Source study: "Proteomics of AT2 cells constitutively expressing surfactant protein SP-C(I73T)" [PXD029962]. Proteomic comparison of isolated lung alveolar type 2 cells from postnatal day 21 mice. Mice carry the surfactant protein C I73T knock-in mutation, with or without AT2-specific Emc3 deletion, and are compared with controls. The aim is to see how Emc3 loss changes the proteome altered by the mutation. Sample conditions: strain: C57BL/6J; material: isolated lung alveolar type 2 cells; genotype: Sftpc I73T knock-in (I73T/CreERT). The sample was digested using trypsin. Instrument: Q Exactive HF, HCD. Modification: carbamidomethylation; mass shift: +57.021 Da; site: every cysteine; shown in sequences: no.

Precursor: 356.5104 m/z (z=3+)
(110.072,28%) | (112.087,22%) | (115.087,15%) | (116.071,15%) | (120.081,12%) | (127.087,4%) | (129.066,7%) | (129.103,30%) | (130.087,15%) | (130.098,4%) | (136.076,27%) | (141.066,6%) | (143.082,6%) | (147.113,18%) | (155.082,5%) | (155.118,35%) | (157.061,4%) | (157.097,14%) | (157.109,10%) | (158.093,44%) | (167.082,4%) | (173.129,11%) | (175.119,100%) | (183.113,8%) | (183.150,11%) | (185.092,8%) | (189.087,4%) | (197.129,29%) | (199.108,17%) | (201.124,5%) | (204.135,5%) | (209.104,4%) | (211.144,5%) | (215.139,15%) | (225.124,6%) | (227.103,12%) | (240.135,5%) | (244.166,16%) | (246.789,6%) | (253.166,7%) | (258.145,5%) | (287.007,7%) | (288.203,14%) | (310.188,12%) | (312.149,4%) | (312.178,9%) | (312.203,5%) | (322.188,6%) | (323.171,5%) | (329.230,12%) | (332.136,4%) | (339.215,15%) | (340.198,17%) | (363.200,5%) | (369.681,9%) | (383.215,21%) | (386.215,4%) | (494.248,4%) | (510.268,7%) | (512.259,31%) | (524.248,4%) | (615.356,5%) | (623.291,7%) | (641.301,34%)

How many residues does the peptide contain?
9 residues.

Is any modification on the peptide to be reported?
Negative.

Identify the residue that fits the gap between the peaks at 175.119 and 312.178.
That is a gap of 137.059, so it matches histidine (H) (residue mass 137.059).

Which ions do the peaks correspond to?
y1 +R (175.119) | y2 +H (312.178) | y3 +A (383.215) | y4 +E (512.259) | y5 +E (641.301) | y6(2+) +P (369.681) | y6(3+) (246.789) | y1-18 (157.109) | y1-17 (158.093) | y4-18 (494.248) | y5-18 (623.291) | y5-18(2+) (312.149) | b2-18 (225.124) | a2 (215.139) | Imm-H (110.072) | Imm-R-17 (112.087)

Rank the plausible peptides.
ELSPEEAHR, near certain